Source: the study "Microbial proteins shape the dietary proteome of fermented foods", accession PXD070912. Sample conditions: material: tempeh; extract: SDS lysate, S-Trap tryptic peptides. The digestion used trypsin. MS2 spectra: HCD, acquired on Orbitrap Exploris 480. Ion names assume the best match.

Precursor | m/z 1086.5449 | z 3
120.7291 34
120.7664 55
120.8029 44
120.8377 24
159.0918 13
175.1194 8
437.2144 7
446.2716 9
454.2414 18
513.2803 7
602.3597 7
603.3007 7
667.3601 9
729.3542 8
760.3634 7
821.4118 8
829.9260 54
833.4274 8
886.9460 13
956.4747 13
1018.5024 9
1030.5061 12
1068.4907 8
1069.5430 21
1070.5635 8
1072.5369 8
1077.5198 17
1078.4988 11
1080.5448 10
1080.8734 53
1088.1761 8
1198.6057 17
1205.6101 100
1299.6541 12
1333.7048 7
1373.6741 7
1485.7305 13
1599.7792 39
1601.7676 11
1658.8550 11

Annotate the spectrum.
159.0918: imm. W
175.1194: y1
446.2716: y4
454.2414: int PNNK
513.2803: b4
602.3597: y6
603.3007: y11++
667.3601: y12++
729.3542: b6
821.4118: y15-NH3++
829.9260: y15++
833.4274: y8
886.9460: y16++
956.4747: b9
1018.5024: b18-NH3++
1030.5061: y18++
1080.5448: parent-H2O+++
1080.8734: parent-NH3+++
1198.6057: b11
1205.6101: y11
1299.6541: b12
1333.7048: y12
1485.7305: b13
1599.7792: b14
1658.8550: y15

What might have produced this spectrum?
NRIESEGGLIETWNPNNKPFQC[+57.0215]AGVALSR
Chance of being right: 99%

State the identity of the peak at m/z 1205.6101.
That's y11 at m/z 1205.6101, in other words the last 11 residues (PFQCAGVALSR), charge 1+.

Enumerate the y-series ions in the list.
y1, y4, y6, y8, y11, y12, y15, y16 and y18.

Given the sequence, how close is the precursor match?
By calculation the m/z is 1086.5422, which means an error of +2.5 ppm.

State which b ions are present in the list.
b4, b6, b9, b11, b12, b13 and b14.